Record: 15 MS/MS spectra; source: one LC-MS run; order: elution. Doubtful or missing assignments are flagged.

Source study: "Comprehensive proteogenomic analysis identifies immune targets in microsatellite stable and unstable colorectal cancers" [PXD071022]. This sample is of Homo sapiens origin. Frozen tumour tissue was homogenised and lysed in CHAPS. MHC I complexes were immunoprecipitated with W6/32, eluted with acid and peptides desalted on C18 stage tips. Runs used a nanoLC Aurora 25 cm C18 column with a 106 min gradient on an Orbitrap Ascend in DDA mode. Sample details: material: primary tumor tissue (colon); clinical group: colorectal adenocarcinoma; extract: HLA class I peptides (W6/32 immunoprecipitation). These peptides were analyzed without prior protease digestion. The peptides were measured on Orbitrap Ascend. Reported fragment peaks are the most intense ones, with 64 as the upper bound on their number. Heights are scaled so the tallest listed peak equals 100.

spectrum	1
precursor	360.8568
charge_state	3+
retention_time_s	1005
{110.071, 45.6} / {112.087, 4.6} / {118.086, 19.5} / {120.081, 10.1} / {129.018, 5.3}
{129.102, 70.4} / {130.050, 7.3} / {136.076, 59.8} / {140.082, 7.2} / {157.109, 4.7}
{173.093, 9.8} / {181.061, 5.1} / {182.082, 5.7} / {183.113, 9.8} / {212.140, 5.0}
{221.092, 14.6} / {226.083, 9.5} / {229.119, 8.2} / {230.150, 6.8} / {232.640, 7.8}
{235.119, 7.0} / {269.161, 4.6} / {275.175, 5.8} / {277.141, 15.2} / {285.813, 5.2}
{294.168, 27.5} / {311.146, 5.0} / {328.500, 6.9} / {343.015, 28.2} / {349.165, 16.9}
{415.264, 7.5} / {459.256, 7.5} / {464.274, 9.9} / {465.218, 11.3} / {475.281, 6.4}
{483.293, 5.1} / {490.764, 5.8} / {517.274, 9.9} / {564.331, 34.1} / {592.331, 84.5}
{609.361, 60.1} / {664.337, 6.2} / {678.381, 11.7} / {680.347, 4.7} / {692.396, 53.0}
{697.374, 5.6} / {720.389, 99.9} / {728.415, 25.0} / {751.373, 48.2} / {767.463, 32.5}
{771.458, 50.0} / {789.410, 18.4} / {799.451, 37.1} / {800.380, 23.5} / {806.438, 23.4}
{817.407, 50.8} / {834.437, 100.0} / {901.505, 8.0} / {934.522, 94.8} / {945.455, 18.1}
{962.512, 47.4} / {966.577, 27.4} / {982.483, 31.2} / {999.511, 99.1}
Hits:
#1 HRIGQQNEV - 99%
Modifications: none | Elemental formula: C44H73N17O15 | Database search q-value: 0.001 | Measured neutral mass: 1079.549 Da
Fragment annotation:
110.071 → H immonium
112.087 → R-NH3 immonium
118.086 → y1
229.119 → y2-H2O
232.640 → b4 2+
277.141 → b2-NH3
294.168 → b2
464.274 → b4
592.331 → b5
692.396 → a6
720.389 → b6
806.438 → a7
817.407 → b7-NH3
834.437 → b7
945.455 → b8-H2O

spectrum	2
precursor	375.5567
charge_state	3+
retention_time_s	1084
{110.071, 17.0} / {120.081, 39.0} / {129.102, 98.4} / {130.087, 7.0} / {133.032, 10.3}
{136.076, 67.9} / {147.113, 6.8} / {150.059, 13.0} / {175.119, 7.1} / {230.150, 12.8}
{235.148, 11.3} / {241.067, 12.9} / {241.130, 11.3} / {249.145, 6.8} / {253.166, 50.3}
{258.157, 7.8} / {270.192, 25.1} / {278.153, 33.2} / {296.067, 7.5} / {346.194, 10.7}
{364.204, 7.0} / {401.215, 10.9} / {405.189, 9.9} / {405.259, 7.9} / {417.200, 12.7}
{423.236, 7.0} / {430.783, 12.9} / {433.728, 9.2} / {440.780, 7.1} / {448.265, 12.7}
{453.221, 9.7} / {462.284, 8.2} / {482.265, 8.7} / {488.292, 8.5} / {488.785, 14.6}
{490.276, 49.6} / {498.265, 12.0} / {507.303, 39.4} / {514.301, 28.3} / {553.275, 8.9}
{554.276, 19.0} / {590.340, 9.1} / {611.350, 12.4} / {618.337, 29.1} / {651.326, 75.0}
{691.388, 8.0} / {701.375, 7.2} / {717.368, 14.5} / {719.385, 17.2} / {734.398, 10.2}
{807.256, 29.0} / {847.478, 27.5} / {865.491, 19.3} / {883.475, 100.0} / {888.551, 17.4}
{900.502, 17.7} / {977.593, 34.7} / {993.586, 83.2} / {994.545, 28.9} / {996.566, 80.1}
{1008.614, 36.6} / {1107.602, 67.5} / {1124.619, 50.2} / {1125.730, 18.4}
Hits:
#1 KTRQPPERI - 90%
Modifications: none | Elemental formula: C48H85N17O14 | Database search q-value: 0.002 | Source protein: Tyrosine-protein kinase ABL1 (ABL1, P00519) | Measured neutral mass: 1123.648 Da
Fragment annotation:
230.150 → b2
249.145 → b4-NH3 2+
270.192 → y2-H2O
346.194 → b6-NH3 2+
448.265 → y7 2+
490.276 → y8-NH3 2+
514.301 → b4
611.350 → y5
691.388 → b6-NH3
996.566 → y8

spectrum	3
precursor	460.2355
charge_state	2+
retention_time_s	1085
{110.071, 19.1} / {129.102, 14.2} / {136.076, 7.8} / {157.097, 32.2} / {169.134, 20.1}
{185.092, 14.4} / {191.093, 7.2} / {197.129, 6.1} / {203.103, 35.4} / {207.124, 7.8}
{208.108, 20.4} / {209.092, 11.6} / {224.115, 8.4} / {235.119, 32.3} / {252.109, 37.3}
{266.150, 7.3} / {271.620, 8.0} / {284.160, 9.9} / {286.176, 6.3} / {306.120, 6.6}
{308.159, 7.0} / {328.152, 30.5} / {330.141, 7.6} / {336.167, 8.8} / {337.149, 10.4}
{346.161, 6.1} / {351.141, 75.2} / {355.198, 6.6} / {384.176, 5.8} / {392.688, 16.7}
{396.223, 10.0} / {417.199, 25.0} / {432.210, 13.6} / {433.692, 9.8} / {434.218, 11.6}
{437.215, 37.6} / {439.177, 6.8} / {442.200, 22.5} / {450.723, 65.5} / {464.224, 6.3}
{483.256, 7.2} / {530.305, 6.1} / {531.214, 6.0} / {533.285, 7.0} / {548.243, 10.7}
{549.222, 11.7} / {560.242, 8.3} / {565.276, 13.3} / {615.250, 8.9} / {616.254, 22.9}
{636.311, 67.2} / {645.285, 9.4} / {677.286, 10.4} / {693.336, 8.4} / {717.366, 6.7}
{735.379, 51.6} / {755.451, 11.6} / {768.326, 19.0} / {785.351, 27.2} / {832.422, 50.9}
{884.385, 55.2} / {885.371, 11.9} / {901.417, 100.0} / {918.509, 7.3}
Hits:
#1 SPVAQPHPS - 99%
Modifications: none | Elemental formula: C40H62N12O13 | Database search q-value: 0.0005 | Source protein: Phosphatidylinositol-binding clathrin assembly protein (PICALM, Q13492) | Measured neutral mass: 918.456 Da
Fragment annotation:
110.071 → H immonium
157.097 → a2
185.092 → b2
203.103 → y2
266.150 → b3-H2O
284.160 → b3
355.198 → b4
396.223 → int PVAQ
434.218 → int AQPH
437.215 → y4
483.256 → b5
548.243 → y5-NH3
565.276 → y5
636.311 → y6
717.366 → b7
735.379 → y7

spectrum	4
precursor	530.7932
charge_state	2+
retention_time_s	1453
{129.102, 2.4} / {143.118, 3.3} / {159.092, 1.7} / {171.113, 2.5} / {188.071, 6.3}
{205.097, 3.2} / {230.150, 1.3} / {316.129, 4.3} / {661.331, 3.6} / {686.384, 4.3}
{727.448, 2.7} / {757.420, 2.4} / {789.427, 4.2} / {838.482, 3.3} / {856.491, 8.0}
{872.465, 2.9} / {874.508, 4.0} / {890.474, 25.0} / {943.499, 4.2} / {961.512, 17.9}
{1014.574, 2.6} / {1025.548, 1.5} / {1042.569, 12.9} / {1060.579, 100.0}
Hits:
#1 VATKKAQEW - 99%
Modifications: none | Elemental formula: C48H77N13O14 | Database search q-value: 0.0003 | Source protein: Tyrosine-protein kinase JAK1 (JAK1, P23458) | Measured neutral mass: 1059.572 Da
Fragment annotation:
143.118 → a2
159.092 → W immonium
171.113 → b2
205.097 → y1
316.129 → y2-H2O
661.331 → y5
727.448 → b7
789.427 → y6
838.482 → b8-H2O
856.491 → b8
872.465 → y7-H2O
890.474 → y7
943.499 → y8-H2O
961.512 → y8
1060.579 → parent

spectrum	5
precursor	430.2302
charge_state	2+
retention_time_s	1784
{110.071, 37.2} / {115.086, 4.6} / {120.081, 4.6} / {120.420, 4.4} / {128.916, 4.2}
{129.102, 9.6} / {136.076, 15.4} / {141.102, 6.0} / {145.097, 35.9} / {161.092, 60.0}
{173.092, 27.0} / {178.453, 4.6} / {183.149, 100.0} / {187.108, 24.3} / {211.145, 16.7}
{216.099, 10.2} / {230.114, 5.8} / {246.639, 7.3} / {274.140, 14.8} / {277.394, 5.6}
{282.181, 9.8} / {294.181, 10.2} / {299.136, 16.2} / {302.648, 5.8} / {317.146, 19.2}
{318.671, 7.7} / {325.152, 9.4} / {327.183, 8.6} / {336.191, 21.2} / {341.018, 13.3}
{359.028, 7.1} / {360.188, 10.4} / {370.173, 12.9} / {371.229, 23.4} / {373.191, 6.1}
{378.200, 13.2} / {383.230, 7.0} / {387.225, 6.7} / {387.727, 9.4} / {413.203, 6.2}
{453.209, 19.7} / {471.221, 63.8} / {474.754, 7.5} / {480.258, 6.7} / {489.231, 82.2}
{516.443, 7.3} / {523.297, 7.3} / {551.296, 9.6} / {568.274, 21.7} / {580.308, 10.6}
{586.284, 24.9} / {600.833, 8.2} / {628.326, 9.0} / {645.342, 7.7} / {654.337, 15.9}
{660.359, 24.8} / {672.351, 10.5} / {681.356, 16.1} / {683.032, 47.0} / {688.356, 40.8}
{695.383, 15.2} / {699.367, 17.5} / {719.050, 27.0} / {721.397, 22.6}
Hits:
#1 TATSQPIAA - 95%
Modifications: none | Elemental formula: C36H62N10O14 | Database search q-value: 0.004 | Source protein: Ubiquitin conjugation factor E4 B (UBE4B, O95155) | Measured neutral mass: 858.446 Da
Fragment annotation:
145.097 → a2
161.092 → y2
173.092 → b2
274.140 → b3
282.181 → int PIA
299.136 → int TSQ-H2O
317.146 → int TSQ
371.229 → y4
471.221 → b5-H2O
489.231 → b5
568.274 → b6-H2O
586.284 → b6
681.356 → b7-H2O
699.367 → b7

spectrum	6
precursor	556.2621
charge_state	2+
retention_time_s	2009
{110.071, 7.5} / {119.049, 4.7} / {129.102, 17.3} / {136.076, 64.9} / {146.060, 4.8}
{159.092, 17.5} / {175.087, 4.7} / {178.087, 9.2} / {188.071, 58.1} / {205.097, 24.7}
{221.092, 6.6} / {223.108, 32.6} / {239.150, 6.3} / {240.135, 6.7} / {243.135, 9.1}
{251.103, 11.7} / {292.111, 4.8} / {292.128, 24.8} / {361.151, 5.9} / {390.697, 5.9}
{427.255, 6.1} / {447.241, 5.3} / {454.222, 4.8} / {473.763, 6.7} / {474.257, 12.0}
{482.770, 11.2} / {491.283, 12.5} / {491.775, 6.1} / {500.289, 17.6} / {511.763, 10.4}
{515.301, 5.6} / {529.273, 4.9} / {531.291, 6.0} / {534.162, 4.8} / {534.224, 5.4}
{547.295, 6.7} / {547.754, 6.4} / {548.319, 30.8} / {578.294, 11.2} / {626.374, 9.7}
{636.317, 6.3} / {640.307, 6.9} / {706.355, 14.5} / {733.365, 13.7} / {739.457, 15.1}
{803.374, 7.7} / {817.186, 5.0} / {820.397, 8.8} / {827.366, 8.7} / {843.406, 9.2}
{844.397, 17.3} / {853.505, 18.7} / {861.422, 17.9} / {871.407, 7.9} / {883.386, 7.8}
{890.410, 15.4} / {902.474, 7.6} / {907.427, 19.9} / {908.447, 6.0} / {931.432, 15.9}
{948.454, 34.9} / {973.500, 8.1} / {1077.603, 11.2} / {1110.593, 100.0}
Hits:
#1 YSQKAQNSW - 99%
Modifications: none | Elemental formula: C49H70N14O16 | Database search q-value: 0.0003 | Source protein: Protein KRI1 homolog (KRI1, Q8N9T8) | Measured neutral mass: 1110.510 Da
Fragment annotation:
136.076 → Y immonium
159.092 → W immonium
205.097 → y1
223.108 → a2
251.103 → b2
292.128 → y2
361.151 → b3-H2O
454.222 → b8 2+
547.754 → parent-NH3 2+
578.294 → b5
706.355 → b6
733.365 → y6
803.374 → b7-NH3
820.397 → b7
843.406 → y7-H2O
844.397 → y7-NH3
861.422 → y7
890.410 → b8-NH3
907.427 → b8
931.432 → y8-NH3
948.454 → y8

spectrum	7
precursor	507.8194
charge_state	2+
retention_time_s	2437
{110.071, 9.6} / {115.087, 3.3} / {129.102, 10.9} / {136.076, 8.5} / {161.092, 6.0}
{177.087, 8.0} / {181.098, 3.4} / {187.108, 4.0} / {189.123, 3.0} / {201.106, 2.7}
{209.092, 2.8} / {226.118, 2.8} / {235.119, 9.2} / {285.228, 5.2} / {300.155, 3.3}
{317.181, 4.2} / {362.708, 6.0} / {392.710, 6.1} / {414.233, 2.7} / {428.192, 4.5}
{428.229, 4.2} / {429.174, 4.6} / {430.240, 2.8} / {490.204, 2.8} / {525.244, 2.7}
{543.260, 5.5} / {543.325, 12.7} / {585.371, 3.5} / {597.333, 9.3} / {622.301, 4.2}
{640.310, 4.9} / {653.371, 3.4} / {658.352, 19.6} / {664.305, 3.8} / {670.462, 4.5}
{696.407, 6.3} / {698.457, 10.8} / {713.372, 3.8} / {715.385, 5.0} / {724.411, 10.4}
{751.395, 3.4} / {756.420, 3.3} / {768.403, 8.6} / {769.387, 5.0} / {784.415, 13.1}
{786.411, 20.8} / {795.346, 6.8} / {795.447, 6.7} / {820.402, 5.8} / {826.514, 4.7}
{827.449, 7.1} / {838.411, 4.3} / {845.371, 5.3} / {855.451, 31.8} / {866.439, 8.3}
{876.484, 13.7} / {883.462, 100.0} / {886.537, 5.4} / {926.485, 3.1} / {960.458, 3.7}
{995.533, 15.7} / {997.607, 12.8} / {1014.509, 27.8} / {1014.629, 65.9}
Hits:
#1 KTKQVIQGL - 90%
Modifications: none | Elemental formula: C45H83N13O13 | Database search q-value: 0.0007 | Source protein: Kinesin light chain 1 (KLC1, Q07866) | Measured neutral mass: 1013.624 Da
Fragment annotation:
189.123 → y2
300.155 → y3-NH3
317.181 → y3
585.371 → b5
670.462 → a6
698.457 → b6
826.514 → b7
886.537 → y8
1014.629 → parent

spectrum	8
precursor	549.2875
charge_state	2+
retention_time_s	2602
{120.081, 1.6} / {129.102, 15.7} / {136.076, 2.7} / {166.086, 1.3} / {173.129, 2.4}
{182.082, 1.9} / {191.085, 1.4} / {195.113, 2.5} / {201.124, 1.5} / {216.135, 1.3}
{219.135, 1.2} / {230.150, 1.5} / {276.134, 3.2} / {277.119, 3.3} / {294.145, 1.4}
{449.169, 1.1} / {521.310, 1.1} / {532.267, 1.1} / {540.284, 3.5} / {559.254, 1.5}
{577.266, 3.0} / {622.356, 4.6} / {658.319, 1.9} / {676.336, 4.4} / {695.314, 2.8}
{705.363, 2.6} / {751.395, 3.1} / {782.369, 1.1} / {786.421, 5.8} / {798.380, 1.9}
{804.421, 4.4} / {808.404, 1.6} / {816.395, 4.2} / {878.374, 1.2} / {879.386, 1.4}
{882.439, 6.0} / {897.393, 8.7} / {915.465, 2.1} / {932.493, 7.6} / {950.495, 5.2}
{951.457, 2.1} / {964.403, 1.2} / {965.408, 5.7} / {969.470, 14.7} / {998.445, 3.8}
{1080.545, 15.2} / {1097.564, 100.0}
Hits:
#1 KSMETKVQF - 99%
Modifications: none | Elemental formula: C48H80N12O15S | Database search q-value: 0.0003 | Source protein: Chitinase-3-like protein 2 (CHI3L2, Q15782) | Measured neutral mass: 1096.560 Da
Fragment annotation:
120.081 → F immonium
166.086 → y1
216.135 → b2
276.134 → y2-H2O
277.119 → y2-NH3
294.145 → y2
449.169 → int SMET
521.310 → y4
540.284 → parent-H2O 2+
559.254 → b5-H2O
577.266 → b5
622.356 → y5
705.363 → b6
751.395 → y6
786.421 → b7-H2O
804.421 → b7
882.439 → y7
915.465 → b8-NH3
932.493 → b8
951.457 → y8-H2O
969.470 → y8
1097.564 → parent

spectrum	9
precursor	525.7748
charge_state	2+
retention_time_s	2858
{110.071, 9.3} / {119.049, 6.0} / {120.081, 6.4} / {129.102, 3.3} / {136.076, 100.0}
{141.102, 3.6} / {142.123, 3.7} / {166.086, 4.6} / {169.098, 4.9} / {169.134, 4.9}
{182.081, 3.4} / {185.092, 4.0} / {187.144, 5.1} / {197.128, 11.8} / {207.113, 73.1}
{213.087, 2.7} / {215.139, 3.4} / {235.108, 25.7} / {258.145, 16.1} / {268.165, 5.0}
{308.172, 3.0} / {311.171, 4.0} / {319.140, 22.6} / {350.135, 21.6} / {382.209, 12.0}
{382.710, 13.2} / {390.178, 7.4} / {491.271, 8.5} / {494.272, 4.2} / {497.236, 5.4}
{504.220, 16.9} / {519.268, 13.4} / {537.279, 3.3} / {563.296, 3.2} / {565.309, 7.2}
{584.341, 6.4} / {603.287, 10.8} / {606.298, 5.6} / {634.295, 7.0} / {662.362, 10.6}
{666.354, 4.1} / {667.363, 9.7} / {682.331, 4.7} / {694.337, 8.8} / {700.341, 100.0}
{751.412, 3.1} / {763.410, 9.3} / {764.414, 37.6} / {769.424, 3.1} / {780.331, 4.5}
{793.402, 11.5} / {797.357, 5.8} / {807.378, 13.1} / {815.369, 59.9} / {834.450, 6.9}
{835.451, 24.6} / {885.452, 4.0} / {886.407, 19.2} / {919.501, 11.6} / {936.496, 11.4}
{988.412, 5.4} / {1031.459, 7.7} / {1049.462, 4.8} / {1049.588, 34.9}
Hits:
#1 MPASVAHVPAA - 90%
Modifications: none | Elemental formula: C46H75N13O13S | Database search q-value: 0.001 | Source protein: Cbp/p300-interacting transactivator 2 (CITED2, Q99967) | Measured neutral mass: 1049.535 Da
Fragment annotation:
110.071 → H immonium
258.145 → y3
494.272 → y5
565.309 → y6
694.337 → b7
751.412 → y8
793.402 → b8
919.501 → y10
Likely interfering peptide: YADPVNAHY/2 at m/z 525.24, with y1 182.081, b2 235.108, y2 319.140, b3 350.135, y3 390.178, y4 504.220, y5 603.287, y6 700.341, y7 815.369, y8 886.407

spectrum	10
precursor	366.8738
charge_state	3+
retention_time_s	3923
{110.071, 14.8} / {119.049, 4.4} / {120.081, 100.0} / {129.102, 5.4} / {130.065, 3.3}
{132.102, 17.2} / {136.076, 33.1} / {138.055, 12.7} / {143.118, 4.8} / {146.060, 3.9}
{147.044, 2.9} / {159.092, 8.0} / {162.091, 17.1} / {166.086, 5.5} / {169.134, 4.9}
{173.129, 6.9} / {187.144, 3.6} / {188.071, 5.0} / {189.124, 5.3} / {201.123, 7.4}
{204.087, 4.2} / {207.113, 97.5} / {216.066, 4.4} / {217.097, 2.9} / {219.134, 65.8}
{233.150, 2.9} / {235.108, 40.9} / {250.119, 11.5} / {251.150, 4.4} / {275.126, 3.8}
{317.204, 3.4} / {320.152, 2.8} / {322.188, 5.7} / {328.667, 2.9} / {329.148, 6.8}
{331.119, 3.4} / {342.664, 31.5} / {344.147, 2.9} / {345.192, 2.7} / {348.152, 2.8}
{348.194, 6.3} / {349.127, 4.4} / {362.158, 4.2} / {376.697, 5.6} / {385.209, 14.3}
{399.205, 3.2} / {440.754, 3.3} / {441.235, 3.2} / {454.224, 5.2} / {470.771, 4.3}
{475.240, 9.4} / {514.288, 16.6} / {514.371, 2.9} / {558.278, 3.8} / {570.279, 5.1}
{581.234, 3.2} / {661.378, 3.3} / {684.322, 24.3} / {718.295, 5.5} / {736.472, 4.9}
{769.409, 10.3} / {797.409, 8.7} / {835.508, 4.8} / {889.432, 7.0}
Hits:
#1 FRHENIIGI - 99%
Modifications: none | Elemental formula: C50H79N15O13 | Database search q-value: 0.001 | Source protein: Mitogen-activated protein kinase 1 (MAPK1, P28482) | Measured neutral mass: 1097.600 Da
Fragment annotation:
110.071 → H immonium
120.081 → F immonium
132.102 → y1
189.124 → y2
342.664 → b5 2+
399.205 → b6 2+
441.235 → b3
570.279 → b4
684.322 → b5
769.409 → a6
797.409 → b6

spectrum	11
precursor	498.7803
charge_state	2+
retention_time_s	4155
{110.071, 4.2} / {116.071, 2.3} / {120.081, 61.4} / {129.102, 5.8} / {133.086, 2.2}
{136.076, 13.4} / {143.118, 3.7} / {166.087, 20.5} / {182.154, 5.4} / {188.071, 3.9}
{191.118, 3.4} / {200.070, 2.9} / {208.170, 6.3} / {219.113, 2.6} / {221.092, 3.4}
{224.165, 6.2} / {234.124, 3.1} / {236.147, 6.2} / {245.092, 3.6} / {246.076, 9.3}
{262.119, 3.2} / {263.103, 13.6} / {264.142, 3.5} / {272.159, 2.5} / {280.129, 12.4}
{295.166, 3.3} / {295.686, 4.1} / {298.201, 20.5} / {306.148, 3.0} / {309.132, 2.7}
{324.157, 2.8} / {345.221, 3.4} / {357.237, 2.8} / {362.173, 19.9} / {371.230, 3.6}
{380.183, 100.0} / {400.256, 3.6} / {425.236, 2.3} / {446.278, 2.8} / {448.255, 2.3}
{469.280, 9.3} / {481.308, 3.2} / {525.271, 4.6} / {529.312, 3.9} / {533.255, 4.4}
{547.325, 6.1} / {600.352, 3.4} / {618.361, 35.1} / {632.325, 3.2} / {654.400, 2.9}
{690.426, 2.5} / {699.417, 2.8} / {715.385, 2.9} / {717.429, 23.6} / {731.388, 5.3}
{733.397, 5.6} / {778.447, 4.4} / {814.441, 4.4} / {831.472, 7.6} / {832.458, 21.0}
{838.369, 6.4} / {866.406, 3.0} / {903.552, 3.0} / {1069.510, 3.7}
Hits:
#1 FAKTVAVNF - 99%
Modifications: none | Elemental formula: C48H73N11O12 | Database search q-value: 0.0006 | Source protein: T cell receptor delta constant (TRDC, B7Z8K6) | Measured neutral mass: 995.546 Da
Fragment annotation:
120.081 → F immonium
166.087 → y1
191.118 → a2
219.113 → b2
262.119 → y2-H2O
263.103 → y2-NH3
272.159 → int TVA
280.129 → y2
362.173 → y3-NH3
371.230 → int TVAV
400.256 → int AKTV
448.255 → b4
529.312 → b5-H2O
547.325 → b5
600.352 → b6-H2O
618.361 → b6
699.417 → b7-H2O
717.429 → b7
778.447 → y7
814.441 → b8-NH3
831.472 → b8
832.458 → y8-NH3

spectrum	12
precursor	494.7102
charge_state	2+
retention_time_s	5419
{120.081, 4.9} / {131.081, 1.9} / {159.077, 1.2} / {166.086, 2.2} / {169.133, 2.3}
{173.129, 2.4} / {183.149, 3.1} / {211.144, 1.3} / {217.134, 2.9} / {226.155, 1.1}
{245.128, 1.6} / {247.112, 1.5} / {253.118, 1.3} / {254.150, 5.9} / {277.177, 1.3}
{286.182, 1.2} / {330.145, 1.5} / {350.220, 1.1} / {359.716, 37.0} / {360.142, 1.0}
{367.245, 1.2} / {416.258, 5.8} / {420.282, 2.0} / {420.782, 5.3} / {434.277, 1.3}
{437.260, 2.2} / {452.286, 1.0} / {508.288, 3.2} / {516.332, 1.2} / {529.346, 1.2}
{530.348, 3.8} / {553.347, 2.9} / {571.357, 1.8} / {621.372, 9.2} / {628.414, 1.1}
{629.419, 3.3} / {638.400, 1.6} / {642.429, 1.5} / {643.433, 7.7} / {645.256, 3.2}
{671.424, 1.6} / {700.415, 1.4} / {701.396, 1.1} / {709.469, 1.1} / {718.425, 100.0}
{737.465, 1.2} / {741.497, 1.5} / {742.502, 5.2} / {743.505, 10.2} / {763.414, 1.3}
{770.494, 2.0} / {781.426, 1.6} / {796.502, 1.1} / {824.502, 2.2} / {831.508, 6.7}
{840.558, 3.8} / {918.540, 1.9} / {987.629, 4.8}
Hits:
#1 MPMMPGPPM - 90%
Modifications: none | Elemental formula: C42H69N9O10S4 | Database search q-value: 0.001 | Source protein: U1 small nuclear ribonucleoprotein C (SNRPC, P09234) | Measured neutral mass: 987.406 Da
Fragment annotation:
247.112 → y2
360.142 → b3
645.256 → b6
Likely interfering peptide: ASLPLRVSF/2 at m/z 495.29, with b2 159.077, y1 166.086, y2 253.118, y4 508.288, y5 621.372, b6 638.400, y6 718.425, b7 737.465, b8 824.502, y7 831.508, y8 918.540

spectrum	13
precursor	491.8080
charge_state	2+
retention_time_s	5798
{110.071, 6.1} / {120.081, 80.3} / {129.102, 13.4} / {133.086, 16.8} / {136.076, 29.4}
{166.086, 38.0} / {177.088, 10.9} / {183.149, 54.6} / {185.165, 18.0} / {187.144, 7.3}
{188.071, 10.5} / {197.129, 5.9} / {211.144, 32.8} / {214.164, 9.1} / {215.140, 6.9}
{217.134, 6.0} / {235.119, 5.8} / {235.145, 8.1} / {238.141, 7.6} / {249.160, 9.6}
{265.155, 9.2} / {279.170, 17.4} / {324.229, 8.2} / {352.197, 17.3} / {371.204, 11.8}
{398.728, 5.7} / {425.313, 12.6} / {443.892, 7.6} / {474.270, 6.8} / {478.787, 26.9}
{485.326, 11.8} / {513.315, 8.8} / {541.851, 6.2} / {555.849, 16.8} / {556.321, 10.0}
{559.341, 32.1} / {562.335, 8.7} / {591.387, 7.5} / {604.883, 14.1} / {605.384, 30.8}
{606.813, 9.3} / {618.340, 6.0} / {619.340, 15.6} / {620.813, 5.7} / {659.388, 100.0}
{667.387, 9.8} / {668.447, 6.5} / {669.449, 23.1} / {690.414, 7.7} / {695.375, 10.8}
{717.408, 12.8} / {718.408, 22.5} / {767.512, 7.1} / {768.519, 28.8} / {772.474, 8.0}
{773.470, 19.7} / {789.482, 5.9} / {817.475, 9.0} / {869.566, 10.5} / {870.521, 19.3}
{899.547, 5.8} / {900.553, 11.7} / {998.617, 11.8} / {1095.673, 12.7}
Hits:
#1 LPLPPIPHV - 90%
Modifications: none | Elemental formula: C49H79N11O10 | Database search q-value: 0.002 | Source protein: Zinc finger protein PLAGL1 (PLAGL1, Q9UM63) | Measured neutral mass: 981.601 Da
Fragment annotation:
110.071 → H immonium
183.149 → a2
211.144 → b2
324.229 → b3
352.197 → y3
562.335 → y5
659.388 → y6
772.474 → y7

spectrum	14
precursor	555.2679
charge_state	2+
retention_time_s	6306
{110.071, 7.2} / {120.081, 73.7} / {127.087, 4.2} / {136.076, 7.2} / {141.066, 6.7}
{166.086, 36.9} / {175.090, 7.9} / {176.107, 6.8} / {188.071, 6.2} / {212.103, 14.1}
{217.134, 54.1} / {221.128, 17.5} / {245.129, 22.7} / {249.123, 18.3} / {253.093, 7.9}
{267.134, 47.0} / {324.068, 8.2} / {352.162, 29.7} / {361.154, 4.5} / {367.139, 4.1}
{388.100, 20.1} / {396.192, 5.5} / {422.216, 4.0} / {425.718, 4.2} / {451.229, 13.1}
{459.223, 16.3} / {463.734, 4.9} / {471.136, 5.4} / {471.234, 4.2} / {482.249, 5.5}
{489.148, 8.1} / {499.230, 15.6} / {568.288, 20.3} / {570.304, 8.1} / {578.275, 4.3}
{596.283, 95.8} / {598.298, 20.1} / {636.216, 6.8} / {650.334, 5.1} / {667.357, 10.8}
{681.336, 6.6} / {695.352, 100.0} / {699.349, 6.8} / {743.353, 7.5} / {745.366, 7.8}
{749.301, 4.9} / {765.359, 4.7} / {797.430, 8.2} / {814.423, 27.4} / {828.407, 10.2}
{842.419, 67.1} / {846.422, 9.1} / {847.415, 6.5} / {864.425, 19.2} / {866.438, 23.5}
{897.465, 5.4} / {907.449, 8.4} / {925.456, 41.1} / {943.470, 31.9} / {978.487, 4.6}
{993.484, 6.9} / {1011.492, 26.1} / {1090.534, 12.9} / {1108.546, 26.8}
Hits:
#1 MAGPMAAFKW - 80%
Measured neutral mass: 1108.521 Da
Fragment annotation:
120.081 → F immonium
175.090 → a2
425.718 → y7 2+
907.449 → y8
978.487 → y9
Likely interfering peptide: PFVDHVFTF/2 at m/z 554.78, with y1 166.086, b2 245.129, y2 267.134, b4 459.223, b5 596.283, y5 650.334, b6 695.352, y6 765.359, b7 842.419, y7 864.425, b8 943.470, y8 1011.492

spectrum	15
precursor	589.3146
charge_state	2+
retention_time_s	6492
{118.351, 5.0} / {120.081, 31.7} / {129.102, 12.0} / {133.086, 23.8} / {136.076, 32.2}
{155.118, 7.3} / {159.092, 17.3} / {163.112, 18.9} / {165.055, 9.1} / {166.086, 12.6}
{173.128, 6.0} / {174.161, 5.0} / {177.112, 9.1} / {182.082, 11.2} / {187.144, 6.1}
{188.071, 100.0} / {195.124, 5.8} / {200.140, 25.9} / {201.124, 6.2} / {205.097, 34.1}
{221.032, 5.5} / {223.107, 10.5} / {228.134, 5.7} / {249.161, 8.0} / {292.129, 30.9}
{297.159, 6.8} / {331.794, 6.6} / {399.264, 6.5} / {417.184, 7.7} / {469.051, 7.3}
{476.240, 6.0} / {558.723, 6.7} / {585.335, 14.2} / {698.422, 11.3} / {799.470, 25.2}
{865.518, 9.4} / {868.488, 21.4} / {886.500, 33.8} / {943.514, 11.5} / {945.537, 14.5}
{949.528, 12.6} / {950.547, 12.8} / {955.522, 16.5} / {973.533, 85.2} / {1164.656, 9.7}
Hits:
#1 LSLRDITSSW - 99%
Modifications: none | Elemental formula: C52H84N14O17 | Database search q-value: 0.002 | Source protein: Heparan-alpha-glucosaminide N-acetyltransferase (HGSNAT, Q68CP4) | Measured neutral mass: 1176.615 Da
Fragment annotation:
159.092 → W immonium
173.128 → a2
201.124 → b2
205.097 → y1
292.129 → y2
585.335 → b5
698.422 → b6
799.470 → b7
868.488 → b8-H2O
886.500 → b8
945.537 → a9
955.522 → b9-H2O
973.533 → b9